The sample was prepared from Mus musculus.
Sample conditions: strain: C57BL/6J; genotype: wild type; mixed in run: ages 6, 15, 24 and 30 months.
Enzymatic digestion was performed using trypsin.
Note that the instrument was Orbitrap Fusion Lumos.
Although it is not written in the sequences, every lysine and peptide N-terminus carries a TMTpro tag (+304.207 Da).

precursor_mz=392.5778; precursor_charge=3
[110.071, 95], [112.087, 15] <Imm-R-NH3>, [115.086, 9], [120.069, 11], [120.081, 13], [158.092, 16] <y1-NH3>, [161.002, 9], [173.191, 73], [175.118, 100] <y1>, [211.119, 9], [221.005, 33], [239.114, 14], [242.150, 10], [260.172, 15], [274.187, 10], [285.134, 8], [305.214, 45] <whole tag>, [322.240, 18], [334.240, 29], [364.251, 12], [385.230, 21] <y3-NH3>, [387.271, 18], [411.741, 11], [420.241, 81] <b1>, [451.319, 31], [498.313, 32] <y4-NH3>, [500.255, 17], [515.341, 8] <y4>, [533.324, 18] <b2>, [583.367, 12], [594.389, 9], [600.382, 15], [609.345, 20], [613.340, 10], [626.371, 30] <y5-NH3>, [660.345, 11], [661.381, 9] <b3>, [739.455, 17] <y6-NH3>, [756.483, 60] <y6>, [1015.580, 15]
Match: DIQLARR - 0.90
PTMs: only the fixed ones
Monoisotopic mass: 1174.7107 Da
Error: +0.7 ppm
Explained intensity: 46%
Residues the ladder does not order: L4-R6